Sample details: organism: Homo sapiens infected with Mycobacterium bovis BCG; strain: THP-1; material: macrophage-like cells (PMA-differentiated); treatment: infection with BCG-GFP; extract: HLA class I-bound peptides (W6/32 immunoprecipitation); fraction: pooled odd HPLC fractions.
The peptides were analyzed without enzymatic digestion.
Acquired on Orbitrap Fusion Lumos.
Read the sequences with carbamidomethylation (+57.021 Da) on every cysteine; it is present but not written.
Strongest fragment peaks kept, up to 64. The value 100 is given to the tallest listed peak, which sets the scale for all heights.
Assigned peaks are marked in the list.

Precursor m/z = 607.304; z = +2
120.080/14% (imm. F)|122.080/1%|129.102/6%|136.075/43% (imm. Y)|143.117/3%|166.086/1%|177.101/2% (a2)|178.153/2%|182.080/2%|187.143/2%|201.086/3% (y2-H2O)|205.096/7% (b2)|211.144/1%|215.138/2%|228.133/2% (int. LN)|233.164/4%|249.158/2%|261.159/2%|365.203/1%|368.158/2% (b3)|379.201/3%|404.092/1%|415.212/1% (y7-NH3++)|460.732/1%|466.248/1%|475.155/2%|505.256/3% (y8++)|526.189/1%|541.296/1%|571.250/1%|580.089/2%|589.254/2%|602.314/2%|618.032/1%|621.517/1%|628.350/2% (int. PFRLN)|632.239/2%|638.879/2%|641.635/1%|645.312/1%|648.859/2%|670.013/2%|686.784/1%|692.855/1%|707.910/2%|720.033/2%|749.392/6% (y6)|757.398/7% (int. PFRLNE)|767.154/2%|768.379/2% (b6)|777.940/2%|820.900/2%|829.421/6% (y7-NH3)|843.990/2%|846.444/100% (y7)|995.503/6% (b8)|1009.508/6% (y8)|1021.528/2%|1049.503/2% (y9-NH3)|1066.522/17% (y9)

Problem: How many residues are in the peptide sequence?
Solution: Residues: 10.

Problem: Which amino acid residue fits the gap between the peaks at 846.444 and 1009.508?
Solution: Difference 163.064, in line with tyrosine (Y) (residue mass 163.063).

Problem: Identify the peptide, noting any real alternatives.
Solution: FGYPFRLNEA (99%)

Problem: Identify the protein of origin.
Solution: Synaptophysin-like protein 1 (SYPL1, Q16563, Homo sapiens), residues 78 to 87.

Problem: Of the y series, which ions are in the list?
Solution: y6, y7, y8 and y9.